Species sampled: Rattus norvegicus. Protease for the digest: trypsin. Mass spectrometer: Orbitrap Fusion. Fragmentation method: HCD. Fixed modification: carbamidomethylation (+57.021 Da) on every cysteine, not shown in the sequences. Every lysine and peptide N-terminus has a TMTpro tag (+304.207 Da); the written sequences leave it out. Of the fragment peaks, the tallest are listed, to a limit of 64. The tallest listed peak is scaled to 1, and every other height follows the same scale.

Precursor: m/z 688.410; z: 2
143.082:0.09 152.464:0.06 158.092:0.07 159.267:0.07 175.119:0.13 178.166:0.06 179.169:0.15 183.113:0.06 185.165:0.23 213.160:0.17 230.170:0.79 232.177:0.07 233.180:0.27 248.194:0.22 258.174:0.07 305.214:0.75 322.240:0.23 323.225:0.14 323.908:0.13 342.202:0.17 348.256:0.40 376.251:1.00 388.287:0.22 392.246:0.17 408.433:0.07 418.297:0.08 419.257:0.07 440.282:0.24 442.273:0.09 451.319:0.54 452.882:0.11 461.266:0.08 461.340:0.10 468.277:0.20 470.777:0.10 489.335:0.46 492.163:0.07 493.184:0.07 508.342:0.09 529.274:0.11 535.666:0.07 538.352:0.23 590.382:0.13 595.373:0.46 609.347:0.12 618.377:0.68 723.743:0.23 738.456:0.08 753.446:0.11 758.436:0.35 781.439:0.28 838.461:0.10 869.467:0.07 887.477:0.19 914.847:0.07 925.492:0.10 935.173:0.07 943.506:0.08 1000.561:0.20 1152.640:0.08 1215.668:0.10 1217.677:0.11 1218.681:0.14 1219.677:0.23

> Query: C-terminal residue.
Lysine, symbol K.

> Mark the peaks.
* 305.214 = tag ion
* 348.256 = a1
* 376.251 = b1
* 451.319 = y1
* 461.340 = a2
* 489.335 = b2
* 538.352 = y2
* 590.382 = a3
* 595.373 = y3
* 618.377 = b3
* 753.446 = a4
* 758.436 = y4
* 781.439 = b4
* 838.461 = b5
* 869.467 = y5-18
* 887.477 = y5
* 925.492 = b6
* 1000.561 = y6

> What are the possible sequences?
ALEYGSK [99%]